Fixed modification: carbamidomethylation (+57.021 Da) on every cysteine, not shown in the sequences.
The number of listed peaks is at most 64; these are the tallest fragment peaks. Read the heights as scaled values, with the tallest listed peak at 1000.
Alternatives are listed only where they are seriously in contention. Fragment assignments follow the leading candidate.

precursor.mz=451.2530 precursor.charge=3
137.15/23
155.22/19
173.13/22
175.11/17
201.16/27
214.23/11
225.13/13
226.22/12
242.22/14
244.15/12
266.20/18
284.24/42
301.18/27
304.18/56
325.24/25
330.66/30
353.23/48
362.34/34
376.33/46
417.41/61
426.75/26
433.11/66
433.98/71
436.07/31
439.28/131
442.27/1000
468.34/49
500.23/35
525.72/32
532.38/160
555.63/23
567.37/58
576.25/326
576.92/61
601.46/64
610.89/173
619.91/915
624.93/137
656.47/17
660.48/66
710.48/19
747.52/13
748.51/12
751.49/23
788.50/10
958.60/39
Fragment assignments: {"y2 +EK[Label:13C(6)15N(2)]": 284.24, "y4 +SE": 500.23, "y5 +T": 601.46, "y5²⁺": 301.18, "y8 +PLF": 958.60, "y10²⁺ +GK[Label:13C(6)15N(2)]": 576.25, "y11²⁺ +S": 619.91, "b2 +IS": 201.16, "b7": 751.49, "b8²⁺ +T": 426.75, "y1-H2O": 137.15, "y11-H2O²⁺": 610.89, "a2": 173.13}
Leading candidate: ISGK[Label:13C(6)15N(2)]PLFTSEEK[Label:13C(6)15N(2)] (high)
PTMs: a heavy SILAC label on K4 and a heavy SILAC label on K12
Monoisotopic mass: 1350.7366 Da
Precursor error: +0.4 ppm
Matched intensity: 42%
Backbone bonds with an ion: 6 of 11
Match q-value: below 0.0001
Protein match: Peptide methionine sulfoxide reductase MsrB (msrB, A6QGX4)
Position in protein: 43-54
Organism: Staphylococcus aureus
Order taken from the database: G3-K4, P5-F7, S9-E10, E11-K12

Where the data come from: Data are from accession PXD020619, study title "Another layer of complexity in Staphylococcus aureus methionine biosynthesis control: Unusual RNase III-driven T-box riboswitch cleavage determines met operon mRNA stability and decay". The biological source of the sample is Staphylococcus aureus subsp. aureus str. Newman. Recorded for this sample: strain: Newman; material: cells; medium: chemically defined medium without methionine; treatment: methionine addition after methionine deprivation; dose: 10 mM methionine. Digestion was done with trypsin. Fragment m/z values are accurate only to about 0.5.